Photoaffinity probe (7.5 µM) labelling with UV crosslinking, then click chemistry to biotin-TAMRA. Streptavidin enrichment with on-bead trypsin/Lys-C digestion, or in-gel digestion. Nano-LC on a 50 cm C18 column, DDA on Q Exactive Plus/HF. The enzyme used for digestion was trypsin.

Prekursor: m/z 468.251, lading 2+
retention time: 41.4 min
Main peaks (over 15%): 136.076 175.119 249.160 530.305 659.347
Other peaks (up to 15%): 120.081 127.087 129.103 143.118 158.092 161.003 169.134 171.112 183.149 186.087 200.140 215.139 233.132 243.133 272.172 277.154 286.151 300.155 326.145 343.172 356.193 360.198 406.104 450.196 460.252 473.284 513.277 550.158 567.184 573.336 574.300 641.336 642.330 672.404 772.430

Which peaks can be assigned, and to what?
- 175.119: y1
- 360.198: y3
- 473.284: y4
- 530.305: y5
- 659.347: y6
- 772.430: y7
- 277.154: b2
- 158.092: y1-NH3
- 286.151: y2-NH3
- 343.172: y3-NH3
- 513.277: y5-NH3
- 641.336: y6-H2O
- 249.160: a2
- 143.118: int GL-CO
- 171.112: int GL
- 186.087: int GQ
- 215.139: int LE-CO
- 243.133: int LE
- 300.155: int LEG
- 356.193: int GLGQ
- 136.076: Imm-Y

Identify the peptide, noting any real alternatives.
1) YLEGLGQR | 0.99

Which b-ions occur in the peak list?
b2.